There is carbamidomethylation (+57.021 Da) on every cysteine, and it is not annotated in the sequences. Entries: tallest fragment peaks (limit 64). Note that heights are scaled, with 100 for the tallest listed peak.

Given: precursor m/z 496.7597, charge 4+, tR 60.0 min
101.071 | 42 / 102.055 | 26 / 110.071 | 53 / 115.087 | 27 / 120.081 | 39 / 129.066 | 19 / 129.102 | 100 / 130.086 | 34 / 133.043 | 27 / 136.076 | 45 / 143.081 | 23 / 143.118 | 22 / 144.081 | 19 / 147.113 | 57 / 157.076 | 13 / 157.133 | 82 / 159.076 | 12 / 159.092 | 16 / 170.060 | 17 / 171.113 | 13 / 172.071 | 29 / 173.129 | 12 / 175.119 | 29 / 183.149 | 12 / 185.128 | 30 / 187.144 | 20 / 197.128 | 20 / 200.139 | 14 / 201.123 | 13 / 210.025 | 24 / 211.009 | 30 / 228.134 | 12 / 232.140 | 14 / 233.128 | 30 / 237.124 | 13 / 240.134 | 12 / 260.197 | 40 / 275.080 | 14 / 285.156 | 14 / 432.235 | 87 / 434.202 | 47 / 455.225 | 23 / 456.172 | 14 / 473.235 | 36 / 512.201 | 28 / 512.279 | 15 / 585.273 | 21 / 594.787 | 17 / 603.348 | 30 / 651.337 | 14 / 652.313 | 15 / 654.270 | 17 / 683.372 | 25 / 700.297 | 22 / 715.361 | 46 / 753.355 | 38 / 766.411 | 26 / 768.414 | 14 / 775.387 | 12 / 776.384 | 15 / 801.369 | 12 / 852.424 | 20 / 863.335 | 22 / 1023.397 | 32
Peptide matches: {"KENTPLLNCAKPDQDIK": "90%"}
Error: +0.1 ppm | Protein: Ephrin-B2 (EFNB2, P52799) | Position in protein: 93-109 | Species: Homo sapiens
Explained peaks: 147.113 y1, 260.197 y2, 715.361 y6, 594.787 y10^2+, 473.235 b4, 237.124 b4^2+, 683.372 b6, 129.102 y1-H2O, 130.086 y1-NH3, 240.134 b2-H2O, 455.225 b4-H2O, 101.071 immonium Q, 102.055 immonium E, 133.043 immonium C(cam)

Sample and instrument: The biological source of the sample is Homo sapiens. Proteolysis: trypsin. Tandem mass spectra were obtained by HCD.